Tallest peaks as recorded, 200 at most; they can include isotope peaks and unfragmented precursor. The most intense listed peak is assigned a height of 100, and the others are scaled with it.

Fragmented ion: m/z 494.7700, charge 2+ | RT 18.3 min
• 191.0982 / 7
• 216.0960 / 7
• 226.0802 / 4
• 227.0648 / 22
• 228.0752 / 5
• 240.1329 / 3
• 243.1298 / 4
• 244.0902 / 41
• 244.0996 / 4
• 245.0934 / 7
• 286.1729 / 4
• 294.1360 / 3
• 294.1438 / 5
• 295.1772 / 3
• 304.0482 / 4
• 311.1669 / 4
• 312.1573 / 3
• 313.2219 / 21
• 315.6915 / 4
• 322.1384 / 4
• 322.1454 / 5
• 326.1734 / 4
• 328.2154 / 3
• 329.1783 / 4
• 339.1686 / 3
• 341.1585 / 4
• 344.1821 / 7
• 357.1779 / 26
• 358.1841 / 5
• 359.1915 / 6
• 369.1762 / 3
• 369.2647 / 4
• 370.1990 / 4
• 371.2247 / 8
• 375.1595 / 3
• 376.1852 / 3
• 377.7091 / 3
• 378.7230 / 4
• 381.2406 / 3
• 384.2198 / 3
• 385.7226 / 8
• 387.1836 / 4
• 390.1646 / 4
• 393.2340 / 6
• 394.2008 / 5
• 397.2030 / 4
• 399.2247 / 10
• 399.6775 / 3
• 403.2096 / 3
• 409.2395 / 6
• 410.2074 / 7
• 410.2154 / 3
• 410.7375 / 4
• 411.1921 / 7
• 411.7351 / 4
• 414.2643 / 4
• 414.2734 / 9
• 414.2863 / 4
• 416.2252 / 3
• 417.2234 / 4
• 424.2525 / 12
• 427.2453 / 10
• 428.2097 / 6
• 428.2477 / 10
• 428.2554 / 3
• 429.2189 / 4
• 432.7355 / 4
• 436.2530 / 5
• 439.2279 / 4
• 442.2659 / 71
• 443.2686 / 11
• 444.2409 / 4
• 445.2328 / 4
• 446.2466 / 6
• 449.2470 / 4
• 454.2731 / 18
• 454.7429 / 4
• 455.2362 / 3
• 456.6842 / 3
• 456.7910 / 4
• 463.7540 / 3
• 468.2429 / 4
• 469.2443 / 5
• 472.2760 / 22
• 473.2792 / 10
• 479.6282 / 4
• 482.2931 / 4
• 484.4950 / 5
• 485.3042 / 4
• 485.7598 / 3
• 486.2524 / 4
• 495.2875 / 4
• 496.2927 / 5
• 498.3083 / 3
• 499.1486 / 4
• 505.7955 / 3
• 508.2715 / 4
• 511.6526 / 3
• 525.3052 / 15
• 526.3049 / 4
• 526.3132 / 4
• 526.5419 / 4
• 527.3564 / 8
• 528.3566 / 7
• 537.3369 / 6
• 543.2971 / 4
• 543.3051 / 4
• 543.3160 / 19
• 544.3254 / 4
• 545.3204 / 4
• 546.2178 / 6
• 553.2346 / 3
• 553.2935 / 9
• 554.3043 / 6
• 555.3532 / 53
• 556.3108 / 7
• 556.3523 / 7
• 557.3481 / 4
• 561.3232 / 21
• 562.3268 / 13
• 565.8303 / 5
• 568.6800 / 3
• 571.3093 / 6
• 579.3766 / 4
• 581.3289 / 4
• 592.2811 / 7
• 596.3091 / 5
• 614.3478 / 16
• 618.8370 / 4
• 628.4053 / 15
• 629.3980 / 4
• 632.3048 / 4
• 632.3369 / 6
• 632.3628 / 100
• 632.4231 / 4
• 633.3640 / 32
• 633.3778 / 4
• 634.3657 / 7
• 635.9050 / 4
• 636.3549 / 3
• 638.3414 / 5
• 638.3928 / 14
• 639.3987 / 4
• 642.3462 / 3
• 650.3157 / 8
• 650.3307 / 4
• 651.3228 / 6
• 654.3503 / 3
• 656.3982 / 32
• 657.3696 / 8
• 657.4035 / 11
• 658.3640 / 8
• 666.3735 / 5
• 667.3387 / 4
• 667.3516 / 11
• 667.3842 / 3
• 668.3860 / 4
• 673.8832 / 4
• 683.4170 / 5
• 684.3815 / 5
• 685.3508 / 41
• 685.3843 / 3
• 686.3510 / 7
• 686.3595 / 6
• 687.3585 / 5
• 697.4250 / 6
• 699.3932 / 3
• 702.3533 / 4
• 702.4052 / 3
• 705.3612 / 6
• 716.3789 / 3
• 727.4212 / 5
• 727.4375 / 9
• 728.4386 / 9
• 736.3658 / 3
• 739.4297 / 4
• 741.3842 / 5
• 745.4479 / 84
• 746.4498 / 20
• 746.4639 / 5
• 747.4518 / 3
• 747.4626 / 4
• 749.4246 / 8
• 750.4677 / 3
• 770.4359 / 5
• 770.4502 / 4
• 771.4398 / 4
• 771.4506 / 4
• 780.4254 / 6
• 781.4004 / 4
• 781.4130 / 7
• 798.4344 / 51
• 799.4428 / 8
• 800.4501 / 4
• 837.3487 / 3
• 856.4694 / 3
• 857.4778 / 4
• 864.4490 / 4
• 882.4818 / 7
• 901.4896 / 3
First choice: DQLAKELTA
Reliability: 99%
Mods: none; Monoisotopic mass: 987.5237 Da; Precursor mass error: +1.8 ppm; From protein: Chromogranin-A (Chga, P26339); Organism: Mus musculus; Order not fixed by the main ion series: D1-Q2, T8-A9
Peak identities:
216.0960	a2
226.0802	b2-H2O
227.0648	b2-NH3
244.0902	b2
245.0934	b2 isotope
286.1729	y3-H2O
313.2219	int. LAK
326.1734	int. ELT-H2O
329.1783	a3
339.1686	b3-H2O
344.1821	int. ELT
357.1779	b3
358.1841	b3 isotope
410.2074	b4-H2O
411.1921	b4-NH3
428.2097	b4
428.2554	y8-H2O++
442.2659	int. LAKE
443.2686	int. LAKE isotope
472.2760	int. KELT
473.2792	int. KELT isotope
485.7598	p-H2O++
486.2524	p-NH3++
543.3160	y5-H2O
556.3108	b5
561.3232	y5
562.3268	y5 isotope
614.3478	y6-H2O
632.3628	y6
633.3640	y6 isotope
634.3657	y6 2nd isotope
667.3516	b6-H2O
685.3508	b6
686.3510	b6 isotope
686.3595	b6 isotope
687.3585	b6 2nd isotope
727.4375	y7-H2O
745.4479	y7
746.4498	y7 isotope
747.4518	y7 2nd isotope
770.4359	a7
771.4398	a7 isotope
780.4254	b7-H2O
781.4130	b7-NH3
798.4344	b7
799.4428	b7 isotope
800.4501	b7 2nd isotope
856.4694	y8-NH3

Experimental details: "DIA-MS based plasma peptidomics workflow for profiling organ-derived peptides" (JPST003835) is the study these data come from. Sample: Mus musculus. Sample conditions: material: pancreas; extract: endogenous peptide extract. Protease digestion: not performed. What were the spectra measured on? timsTOF HT.